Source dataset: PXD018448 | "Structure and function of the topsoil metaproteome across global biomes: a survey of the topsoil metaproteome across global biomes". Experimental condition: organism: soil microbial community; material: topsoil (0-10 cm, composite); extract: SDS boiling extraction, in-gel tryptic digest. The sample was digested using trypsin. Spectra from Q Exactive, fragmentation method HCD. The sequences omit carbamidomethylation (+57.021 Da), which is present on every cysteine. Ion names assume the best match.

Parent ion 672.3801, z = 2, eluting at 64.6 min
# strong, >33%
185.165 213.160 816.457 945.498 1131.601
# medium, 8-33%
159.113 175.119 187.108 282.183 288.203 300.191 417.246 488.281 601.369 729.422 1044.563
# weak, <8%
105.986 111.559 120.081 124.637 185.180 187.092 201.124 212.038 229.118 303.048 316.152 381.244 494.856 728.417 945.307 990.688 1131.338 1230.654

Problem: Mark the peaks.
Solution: y1 +R at 175.119 | y2 +I at 288.203 | y3 +E at 417.246 | y4 +A at 488.281 | y5 +L at 601.369 | y6 +Q at 729.422 | y7 +S at 816.457 | y8 +E at 945.498 | y9 +V at 1044.563 | y10 +S at 1131.601 | b2 +IV at 213.160 | b3 +S at 300.191 | b3-H2O at 282.183 | a2 at 185.165 | int. VS-CO at 159.113 | int. VS at 187.108 | int. VE-CO at 201.124 | int. VE at 229.118 | int. SVE at 316.152

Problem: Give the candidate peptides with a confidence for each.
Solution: IVSVESQLAEIR, confident

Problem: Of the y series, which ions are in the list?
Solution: y1, y2, y3, y4, y5, y6, y7, y8, y9 and y10.

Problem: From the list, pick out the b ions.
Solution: b2 and b3.